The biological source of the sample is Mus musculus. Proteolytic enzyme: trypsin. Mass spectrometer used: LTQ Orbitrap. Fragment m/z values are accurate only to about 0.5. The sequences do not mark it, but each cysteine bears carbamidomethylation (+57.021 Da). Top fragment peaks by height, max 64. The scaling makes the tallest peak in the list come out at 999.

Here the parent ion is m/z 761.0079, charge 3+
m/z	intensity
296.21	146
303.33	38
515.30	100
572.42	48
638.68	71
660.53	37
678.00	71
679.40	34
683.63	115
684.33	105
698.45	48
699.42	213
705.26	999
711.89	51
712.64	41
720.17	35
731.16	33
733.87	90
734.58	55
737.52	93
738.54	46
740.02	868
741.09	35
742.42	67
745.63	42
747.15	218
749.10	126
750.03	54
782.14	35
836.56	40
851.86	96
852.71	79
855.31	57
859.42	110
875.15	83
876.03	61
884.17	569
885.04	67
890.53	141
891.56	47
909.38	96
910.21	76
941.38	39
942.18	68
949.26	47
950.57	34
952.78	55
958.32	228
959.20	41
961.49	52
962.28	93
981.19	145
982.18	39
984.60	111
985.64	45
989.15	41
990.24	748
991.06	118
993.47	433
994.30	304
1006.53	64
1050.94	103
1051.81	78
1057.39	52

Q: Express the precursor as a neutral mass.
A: 2280.002 Da, which is the difference m/z − 1.00728 multiplied by 3.

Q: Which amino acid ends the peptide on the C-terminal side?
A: Residue: arginine (R).

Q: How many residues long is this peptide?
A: 24 residues long.

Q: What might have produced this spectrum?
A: APK(+6.02)PDGPGGGPGGSHM(+15.99)GGNYGDDR(+6.02)
Match probability: 0.95

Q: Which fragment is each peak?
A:
y2: 296.21
b3: 303.33
b5: 515.30
y22³⁺: 705.26
b16²⁺: 711.89
y23³⁺: 737.52
b17²⁺: 740.02
y8: 859.42
y19²⁺: 884.17
y20²⁺: 941.38
b22-H2O²⁺: 984.60
y21²⁺: 990.24
b22²⁺: 993.47
y9: 1006.53
b23²⁺: 1050.94